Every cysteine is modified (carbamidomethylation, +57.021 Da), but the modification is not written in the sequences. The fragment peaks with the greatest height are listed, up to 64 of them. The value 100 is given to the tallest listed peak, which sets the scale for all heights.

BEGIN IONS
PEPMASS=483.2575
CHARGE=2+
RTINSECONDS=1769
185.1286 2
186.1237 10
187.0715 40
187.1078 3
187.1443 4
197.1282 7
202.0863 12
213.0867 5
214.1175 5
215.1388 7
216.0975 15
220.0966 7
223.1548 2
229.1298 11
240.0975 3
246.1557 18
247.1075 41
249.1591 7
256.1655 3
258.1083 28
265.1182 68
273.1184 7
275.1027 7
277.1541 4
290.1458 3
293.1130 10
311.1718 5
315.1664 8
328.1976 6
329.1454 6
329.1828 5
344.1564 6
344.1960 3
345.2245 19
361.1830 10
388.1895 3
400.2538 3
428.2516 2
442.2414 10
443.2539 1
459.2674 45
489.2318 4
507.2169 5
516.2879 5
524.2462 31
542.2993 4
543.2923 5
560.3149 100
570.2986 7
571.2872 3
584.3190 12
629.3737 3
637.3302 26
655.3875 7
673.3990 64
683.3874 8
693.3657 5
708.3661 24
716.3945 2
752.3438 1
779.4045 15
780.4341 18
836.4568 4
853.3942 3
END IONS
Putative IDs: {"EYLTNVAR": 0.99}
Elemental formula: C42H68N12O14
Precursor mass error: +2.7 ppm
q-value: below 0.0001
Source protein: Chaperonin TCP20 (LMXM_13_1660, E9APJ0)
Residues: 148-155
Protein's organism: Leishmania mexicana
Fragment ions:
y5: 560.3149
a2: 265.1182
y6: 673.3990
y4: 459.2674
y3: 345.2245
y2: 246.1557
int. TN: 216.0975
y2-NH3: 229.1298
int. NV-CO: 186.1237
y4-NH3: 442.2414
b2: 293.1130
int. TNV: 315.1664
y6-H2O: 655.3875
int. YL-CO: 249.1591
int. LT: 215.1388
int. LT-H2O: 197.1282
b2-H2O: 275.1027
y3-NH3: 328.1976
y5-NH3: 543.2923
int. NV: 214.1175
int. LTN-H2O: 311.1718
int. LTN: 329.1828
int. LT-CO: 187.1443
y5-H2O: 542.2993
y7: 836.4568
b4-H2O: 489.2318
int. YL: 277.1541
b3-H2O: 388.1895
int. LTNV: 428.2516
Another precursor seems to contribute: DAAALYADR (2+, m/z 483.24): b2 187.0715, b3 258.1083, y2 290.1458, b4 329.1454, y3 361.1830, y4 524.2462, y5 637.3302, y6 708.3661, y7 779.4045

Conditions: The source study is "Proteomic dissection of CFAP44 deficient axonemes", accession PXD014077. Sample source (organism): Leishmania mexicana MHOM/GT/2001/U1103. Sample conditions: strain: MHOM/GT/2001/U1103 Cas9 T7; material: flagellar skeletons (axonemes) of promastigotes; genotype: parental (Cas9 T7); extract: detergent- and salt-insoluble flagellar skeleton fraction. Digest: trypsin. Fragment spectra were generated by HCD and measured on Q Exactive.